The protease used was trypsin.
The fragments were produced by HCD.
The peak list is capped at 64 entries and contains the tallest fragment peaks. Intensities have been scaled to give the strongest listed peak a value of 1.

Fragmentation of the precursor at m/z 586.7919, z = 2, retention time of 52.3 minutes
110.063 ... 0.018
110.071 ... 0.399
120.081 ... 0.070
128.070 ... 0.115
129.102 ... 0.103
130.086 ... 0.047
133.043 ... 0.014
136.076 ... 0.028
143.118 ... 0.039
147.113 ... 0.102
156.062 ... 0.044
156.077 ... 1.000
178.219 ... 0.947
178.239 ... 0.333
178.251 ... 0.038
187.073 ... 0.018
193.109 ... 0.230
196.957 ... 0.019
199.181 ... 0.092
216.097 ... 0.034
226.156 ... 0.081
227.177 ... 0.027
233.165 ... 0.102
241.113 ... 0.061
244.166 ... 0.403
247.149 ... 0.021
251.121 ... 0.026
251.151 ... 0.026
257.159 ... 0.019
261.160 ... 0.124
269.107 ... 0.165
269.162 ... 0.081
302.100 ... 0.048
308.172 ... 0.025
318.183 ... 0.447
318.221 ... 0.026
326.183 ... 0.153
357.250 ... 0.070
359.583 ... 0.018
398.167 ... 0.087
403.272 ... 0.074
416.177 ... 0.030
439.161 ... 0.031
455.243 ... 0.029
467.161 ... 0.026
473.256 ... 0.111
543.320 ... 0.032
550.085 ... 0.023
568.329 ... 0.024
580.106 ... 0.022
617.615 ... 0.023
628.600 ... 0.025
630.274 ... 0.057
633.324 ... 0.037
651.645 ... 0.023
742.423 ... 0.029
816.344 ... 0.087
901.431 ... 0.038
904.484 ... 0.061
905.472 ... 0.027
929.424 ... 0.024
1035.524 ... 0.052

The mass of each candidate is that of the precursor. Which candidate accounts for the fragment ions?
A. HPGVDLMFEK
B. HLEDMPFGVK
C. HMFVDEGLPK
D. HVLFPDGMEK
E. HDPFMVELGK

Select C (HMFVDEGLPK). Matched ions (b and y): 2 for A, 3 for B, 11 for C, 2 for D and 2 for E.

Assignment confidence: 0.99
Ion assignments: 147.113: y1, 244.166: y2, 357.250: y3, 543.320: y5, 904.484: y8, 1035.524: y9, 269.107: b2, 416.177: b3, 630.274: b5, 816.344: b7, 929.424: b8, 129.102: y1-H2O, 130.086: y1-NH3, 226.156: y2-H2O, 398.167: b3-H2O, 241.113: a2, 901.431: a8, 302.100: int DEG, 110.071: immonium H, 120.081: immonium F